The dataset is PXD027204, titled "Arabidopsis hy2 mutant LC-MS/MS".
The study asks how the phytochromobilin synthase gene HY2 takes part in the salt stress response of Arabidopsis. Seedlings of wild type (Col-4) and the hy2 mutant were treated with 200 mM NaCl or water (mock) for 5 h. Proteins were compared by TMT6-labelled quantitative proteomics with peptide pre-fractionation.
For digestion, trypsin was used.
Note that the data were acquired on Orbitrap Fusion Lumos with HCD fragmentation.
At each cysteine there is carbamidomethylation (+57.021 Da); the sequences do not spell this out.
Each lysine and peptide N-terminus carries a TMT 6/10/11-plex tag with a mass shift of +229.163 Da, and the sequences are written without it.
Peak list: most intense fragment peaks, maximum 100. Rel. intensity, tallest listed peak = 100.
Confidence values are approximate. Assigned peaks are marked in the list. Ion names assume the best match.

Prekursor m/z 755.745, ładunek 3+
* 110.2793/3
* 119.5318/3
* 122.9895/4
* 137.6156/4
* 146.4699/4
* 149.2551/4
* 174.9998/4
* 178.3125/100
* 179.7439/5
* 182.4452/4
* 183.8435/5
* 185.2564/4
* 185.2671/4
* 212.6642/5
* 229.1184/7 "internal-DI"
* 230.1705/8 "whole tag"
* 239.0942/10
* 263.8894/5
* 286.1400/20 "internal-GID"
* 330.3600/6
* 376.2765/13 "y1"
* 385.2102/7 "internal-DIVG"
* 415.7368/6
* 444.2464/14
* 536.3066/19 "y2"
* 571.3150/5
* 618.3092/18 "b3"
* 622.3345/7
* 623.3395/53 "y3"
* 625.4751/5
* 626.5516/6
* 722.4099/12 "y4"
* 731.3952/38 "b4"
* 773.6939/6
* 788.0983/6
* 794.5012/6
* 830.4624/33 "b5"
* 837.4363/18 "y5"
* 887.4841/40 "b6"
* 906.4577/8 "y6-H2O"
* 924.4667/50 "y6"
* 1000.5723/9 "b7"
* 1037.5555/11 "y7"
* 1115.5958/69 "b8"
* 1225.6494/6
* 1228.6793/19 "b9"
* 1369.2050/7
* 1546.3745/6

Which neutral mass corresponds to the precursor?
The m/z less the proton mass (1.00728), all multiplied by 3, is 2264.213 Da.

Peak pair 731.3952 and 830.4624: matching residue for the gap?
The spacing comes out at 99.0672. That corresponds to valine (V), residue mass 99.0684.

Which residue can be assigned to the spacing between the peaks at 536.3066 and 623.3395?
Subtraction gives 87.0329, which matches the residue mass of serine (S) (87.0320).

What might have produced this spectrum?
{"SWDIVGIDLISDVSCK": "strong", "SWDIVGLDLISDVSCK": "very weak"}
The sequence fits with Ile and with Leu.

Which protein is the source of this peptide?
Carbamoyl phosphate synthase small chain, chloroplastic (CARA, Q9LVW7), residues 202 to 217; it is shared, with other genes numbering 4.

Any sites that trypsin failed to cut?
Missed cleavages: none.